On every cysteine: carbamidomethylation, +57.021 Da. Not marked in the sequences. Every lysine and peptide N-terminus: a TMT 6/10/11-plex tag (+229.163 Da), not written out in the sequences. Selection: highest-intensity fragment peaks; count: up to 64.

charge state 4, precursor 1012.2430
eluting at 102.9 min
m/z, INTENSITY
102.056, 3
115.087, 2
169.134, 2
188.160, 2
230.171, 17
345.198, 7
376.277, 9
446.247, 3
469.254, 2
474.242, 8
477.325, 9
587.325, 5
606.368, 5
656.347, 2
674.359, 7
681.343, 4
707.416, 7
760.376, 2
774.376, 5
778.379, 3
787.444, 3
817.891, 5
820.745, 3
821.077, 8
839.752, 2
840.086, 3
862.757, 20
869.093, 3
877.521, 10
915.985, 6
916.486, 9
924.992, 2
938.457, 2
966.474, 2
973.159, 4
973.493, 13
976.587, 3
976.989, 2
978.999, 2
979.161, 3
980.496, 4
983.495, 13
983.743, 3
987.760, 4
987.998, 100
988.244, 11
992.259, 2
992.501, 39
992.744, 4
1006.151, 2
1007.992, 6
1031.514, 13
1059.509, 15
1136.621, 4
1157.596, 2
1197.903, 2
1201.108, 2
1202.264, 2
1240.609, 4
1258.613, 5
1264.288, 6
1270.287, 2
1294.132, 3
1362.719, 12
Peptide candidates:
1) DELSLEDSSRGESPVTADVSRGS[+79.9663]PECVGLTETK	medium, 80%
2) DELSLEDSSRGESPVTADVS[+79.9663]RGSPECVGLTETK	very low, 15%
These differ only in where the modification sits.
Source protein: Stromal interaction molecule 2 (Stim2, P83093)
Species: Mus musculus
Matched peaks, taking the likeliest candidate:
  102.056 E immonium
  230.171 tag ion
  345.198 b1
  376.277 y1
  446.247 a2
  474.242 b2
  477.325 y2
  587.325 b3
  606.368 y3
  656.347 b4-H2O
  674.359 b4
  681.343 b10^2
  707.416 y4
  774.376 b12^2
  787.444 b5
  817.891 b13^2
  820.745 b21^3
  821.077 b21^3 13C
  839.752 b22^3
  840.086 b22^3 13C
  877.521 y6
  915.985 y15-H3PO4^2
  916.486 b6
  966.474 b16^2
  973.493 y16-H3PO4^2
  976.587 y7
  1007.992 precursor-NH3^4
  1031.514 b7
  1059.509 b18^2
  1136.621 y8
  1157.596 y20-H3PO4^2
  1362.719 y10

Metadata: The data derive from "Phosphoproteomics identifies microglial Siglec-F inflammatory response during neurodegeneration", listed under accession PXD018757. The material is from Mus musculus. The sample: method: TMT labelled, phosphopeptide enrichment, LC-MS/MS. Proteins were digested with trypsin. MS2 fragmentation method: HCD.